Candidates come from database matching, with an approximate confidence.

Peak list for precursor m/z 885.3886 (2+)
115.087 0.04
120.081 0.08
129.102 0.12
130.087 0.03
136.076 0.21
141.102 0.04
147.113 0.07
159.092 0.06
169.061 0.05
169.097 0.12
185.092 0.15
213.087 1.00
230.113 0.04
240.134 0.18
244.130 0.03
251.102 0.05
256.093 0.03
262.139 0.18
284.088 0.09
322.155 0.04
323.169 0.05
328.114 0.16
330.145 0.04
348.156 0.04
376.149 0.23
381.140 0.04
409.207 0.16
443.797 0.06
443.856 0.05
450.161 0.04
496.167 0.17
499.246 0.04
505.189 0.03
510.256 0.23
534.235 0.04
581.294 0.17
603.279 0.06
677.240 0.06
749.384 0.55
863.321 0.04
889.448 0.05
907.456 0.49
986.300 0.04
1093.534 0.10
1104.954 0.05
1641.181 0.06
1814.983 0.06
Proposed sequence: EGDPDYWGTPAATFDK
Confidence: 0.99
Chemical formula: C80H108N18O28 | Monoisotopic mass: 1768.7580 Da | Precursor mass error: +2.6 ppm | Bond coverage: 8 of 15 | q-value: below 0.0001 | Order taken from the database: E1-Y6, G8-T9, P10-A11
Marked peaks:
| m/z | ion |
|---|---|
| 147.113 | y1 |
| 262.139 | y2 |
| 409.207 | y3 |
| 510.256 | y4 |
| 581.294 | y5 |
| 749.384 | y7 |
| 907.456 | y9 |
| 1093.534 | y10 |
| 677.240 | b6 |
| 863.321 | b7 |
| 129.102 | y1-H2O |
| 130.087 | y1-NH3 |
| 244.130 | y2-H2O |
| 889.448 | y9-H2O |
| 169.061 | b2-H2O |
| 284.088 | b3-H2O |
| 381.140 | b4-H2O |
| 496.167 | b5-H2O |
| 141.102 | int(PA-CO) |
| 169.097 | int(PA) |
| 185.092 | int(DP-CO) |
| 213.087 | int(DP) |
| 240.134 | int(PAA) |
| 328.114 | int(DPD) |
| 376.149 | int(PDY) |
| 603.279 | int(PAATFD) |
| 120.081 | immonium F |
| 136.076 | immonium Y |
| 159.092 | immonium W |

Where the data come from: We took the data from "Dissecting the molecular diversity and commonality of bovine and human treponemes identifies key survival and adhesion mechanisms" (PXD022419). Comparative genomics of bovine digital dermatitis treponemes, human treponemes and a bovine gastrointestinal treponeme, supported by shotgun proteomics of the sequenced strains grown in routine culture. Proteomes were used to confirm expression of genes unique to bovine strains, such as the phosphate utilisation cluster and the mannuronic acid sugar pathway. Recorded for this sample: material: cell pellet. Proteolytic enzyme: trypsin. Instrument used: Q Exactive.